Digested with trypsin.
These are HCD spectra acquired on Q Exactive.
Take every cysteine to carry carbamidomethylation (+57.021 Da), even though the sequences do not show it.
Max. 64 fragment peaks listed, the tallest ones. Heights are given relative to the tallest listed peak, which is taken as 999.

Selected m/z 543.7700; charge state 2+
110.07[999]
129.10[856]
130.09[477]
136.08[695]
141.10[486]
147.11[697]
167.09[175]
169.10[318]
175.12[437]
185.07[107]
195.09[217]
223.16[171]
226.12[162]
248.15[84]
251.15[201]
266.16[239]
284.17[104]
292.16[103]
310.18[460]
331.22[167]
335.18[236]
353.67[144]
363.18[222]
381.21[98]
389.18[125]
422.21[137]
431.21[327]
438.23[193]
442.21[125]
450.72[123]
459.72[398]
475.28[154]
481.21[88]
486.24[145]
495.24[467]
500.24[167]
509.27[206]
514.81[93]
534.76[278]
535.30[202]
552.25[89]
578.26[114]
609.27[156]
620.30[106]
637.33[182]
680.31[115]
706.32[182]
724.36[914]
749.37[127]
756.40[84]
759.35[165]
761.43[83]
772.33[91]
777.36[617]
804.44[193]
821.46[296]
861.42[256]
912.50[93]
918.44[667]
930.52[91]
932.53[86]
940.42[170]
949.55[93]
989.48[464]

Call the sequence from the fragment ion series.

The precursor m/z of 543.7700 at charge 2+ translates to a neutral mass of 1085.525 Da.

y series, read from the C-terminus, starting from water plus a proton (19.018):
y1 147.11: +128.09 = K
y2 310.18: +163.07 = Y
y3 381.21: +71.03 = A
y4 438.23: +57.02 = G
y5 509.27: +71.04 = A
y6 637.33: +128.06 = Q
y7 724.36: +87.03 = S
y8 861.42: +137.06 = H
y9 918.44: +57.02 = G
y10 989.48: +71.04 = A
Step from the final y ion to the whole peptide (MH+): 97.05 = P

We read the b series from the N-terminus, starting from a proton (1.007):
b2 169.10: +168.09 = tentatively A + P, order unknown
b3 226.12: +57.02 = G
b4 363.18: +137.06 = H
b6 578.26: +215.08 = tentatively N + T, or Q + S, order unknown
b ion 706.32: +128.06 = tentatively Q, or A + G, order unknown
b ion 777.36: +71.04 = A
b ion 940.42: +163.06 = Y
From: last b ion; to: whole peptide (MH+ - H2O); difference: 128.10 = K

Assigned peptide PAGHSQAGAYK, theoretical mass 1085.525 Da.

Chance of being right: 0.99
What each peak is:
  147.11 y1
  310.18 y2
  381.21 y3
  438.23 y4
  509.27 y5
  637.33 y6
  724.36 y7
  861.42 y8
  431.21 y8++
  918.44 y9
  459.72 y9++
  989.48 y10
  495.24 y10++
  169.10 b2
  226.12 b3
  363.18 b4
  578.26 b6
  706.32 b8
  353.67 b8++
  777.36 b9
  389.18 b9++
  940.42 b10
  129.10 y1-H2O
  130.09 y1-NH3
  292.16 y2-H2O
  620.30 y6-NH3
  422.21 y8-H2O++
  450.72 y9-H2O++
  486.24 y10-H2O++
  759.35 b9-H2O
  141.10 a2
  335.18 a4
  749.37 a9
  534.76 precursor-H2O++
  167.09 internal GH-CO
  195.09 internal GH
  110.07 imm(H)
  136.08 imm(Y)